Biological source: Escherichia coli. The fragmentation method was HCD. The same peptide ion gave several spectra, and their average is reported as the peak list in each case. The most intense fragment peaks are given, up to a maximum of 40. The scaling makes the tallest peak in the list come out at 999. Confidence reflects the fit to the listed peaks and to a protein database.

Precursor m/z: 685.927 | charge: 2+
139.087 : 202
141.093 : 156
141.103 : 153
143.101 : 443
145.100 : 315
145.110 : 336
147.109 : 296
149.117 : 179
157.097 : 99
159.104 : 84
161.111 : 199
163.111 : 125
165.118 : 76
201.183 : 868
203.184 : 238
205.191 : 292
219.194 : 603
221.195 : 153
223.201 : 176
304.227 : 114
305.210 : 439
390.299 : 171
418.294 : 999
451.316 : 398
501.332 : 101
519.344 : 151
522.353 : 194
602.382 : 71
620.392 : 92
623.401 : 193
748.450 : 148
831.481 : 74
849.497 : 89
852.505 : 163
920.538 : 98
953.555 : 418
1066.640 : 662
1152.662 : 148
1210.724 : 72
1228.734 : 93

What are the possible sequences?
(itraq8)-ITTQTAK(itraq8) [confident]

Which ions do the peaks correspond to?
305.210 [cleaved tag], 390.299 [a1], 418.294 [b1], 451.316 [y1], 501.332 [b2-H2O], 519.344 [b2], 522.353 [y2], 602.382 [b3-H2O], 620.392 [b3], 623.401 [y3], 748.450 [b4], 831.481 [b5-H2O], 849.497 [b5], 852.505 [y5], 920.538 [b6], 953.555 [y6]